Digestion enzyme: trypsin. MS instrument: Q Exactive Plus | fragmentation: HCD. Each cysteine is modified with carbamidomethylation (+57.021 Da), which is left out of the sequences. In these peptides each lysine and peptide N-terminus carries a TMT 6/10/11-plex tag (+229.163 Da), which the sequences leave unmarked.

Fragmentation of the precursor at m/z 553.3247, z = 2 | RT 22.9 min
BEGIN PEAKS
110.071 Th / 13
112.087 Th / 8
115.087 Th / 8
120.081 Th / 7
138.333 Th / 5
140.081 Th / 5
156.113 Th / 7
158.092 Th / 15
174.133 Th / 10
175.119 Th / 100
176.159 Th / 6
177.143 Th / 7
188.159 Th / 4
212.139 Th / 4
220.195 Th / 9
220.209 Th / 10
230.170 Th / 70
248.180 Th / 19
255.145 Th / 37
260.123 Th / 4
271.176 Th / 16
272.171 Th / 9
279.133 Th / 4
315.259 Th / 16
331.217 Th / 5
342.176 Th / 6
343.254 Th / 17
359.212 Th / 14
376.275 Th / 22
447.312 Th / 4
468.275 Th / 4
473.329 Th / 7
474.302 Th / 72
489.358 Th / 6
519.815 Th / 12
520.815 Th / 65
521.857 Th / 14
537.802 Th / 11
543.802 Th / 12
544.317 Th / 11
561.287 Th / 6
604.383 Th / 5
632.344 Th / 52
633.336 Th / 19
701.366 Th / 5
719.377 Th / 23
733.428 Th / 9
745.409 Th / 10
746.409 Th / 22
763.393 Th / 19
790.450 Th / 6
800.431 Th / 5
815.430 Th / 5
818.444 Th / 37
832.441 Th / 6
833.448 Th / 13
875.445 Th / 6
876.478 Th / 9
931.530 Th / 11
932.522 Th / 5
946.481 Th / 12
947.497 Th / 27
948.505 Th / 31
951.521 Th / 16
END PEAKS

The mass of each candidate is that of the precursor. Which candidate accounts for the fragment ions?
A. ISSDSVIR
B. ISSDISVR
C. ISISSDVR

A, which is ISSDSVIR.

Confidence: 99%
Matched peaks: 112.087: immonium R-NH3, 158.092: y1-NH3, 175.119: y1, 230.170: intact tag, 271.176: y2-NH3, 315.259: a1, 343.254: b1, 474.302: y4, 544.317: parent-H2O++, 632.344: b4, 701.366: b5-H2O, 719.377: b5, 763.393: y7, 790.450: a6, 800.431: b6-H2O, 818.444: b6, 931.530: b7